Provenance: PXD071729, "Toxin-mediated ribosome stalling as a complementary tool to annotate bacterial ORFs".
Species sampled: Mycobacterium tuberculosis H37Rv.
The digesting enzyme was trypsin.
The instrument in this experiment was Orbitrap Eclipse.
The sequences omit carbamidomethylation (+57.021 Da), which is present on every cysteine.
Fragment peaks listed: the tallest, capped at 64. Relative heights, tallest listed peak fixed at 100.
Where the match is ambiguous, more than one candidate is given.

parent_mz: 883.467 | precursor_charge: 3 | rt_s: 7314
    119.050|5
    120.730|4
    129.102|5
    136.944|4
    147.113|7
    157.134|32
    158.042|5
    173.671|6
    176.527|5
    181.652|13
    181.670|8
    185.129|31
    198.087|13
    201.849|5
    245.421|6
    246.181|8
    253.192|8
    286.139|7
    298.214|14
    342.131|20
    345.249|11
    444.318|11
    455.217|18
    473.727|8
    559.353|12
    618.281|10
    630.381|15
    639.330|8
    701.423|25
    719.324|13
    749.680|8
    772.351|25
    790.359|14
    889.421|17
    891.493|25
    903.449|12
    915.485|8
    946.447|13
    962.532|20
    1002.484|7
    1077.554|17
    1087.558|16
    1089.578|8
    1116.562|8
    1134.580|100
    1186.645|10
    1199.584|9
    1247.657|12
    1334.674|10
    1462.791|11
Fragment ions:
147.113 → y1
246.181 → y2
345.249 → y3
444.318 → y4
559.353 → y5
630.381 → y6
701.423 → y7
891.493 → y8
962.532 → y9
1077.554 → y10
1134.580 → y11
1247.657 → y12
1334.674 → y13
185.129 → b2
298.214 → b3
639.330 → b6
915.485 → b8
1087.558 → b10
1186.645 → b11
129.102 → y1-H2O
1116.562 → y11-H2O
157.134 → a2
286.139 → int. IGD
342.131 → int. PDE
455.217 → int. LPDE
618.281 → int. PDELY
719.324 → int. PDELYT
Match: ALLPDELYTAVGASIGDAW(kyn)AADVVVK (prob. 90%)
Calculated mass: 2647.3745 Da | Protein's organism: Mycobacterium tuberculosis | Observed mass: 2647.379 Da